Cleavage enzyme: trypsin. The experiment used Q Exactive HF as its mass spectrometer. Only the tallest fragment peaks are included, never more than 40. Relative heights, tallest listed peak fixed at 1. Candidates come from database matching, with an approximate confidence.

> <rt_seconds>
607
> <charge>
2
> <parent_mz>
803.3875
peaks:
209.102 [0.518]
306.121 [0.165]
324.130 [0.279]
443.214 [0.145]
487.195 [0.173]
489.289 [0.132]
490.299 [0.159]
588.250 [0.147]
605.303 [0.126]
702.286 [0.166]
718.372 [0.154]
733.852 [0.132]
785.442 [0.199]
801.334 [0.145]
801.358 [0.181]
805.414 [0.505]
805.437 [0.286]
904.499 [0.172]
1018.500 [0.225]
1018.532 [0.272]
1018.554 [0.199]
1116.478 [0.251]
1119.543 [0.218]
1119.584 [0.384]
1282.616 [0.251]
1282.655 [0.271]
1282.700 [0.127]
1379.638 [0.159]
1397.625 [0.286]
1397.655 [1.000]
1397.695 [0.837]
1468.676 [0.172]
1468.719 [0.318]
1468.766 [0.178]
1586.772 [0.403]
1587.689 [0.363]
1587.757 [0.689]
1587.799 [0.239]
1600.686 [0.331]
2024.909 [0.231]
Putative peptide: HADYTNVSLTQNSR
Match probability: 99%
Calculated mass: 1604.7543 Da
Precursor error: +3.8 ppm
Matched intensity: 45%
Cleavages seen: 9 of 13
Stretches of unproven order: T10-R14
Matched peaks:
209.10  b2
306.12  b3-18
324.13  b3
487.20  b4
588.25  b5
605.30  y5
702.29  b6
718.37  y6
801.36  b7
805.41  y7
904.50  y8
1018.53  y9
1119.58  y10
1282.66  y11
1379.64  y12-18
1397.66  y12
1468.72  y13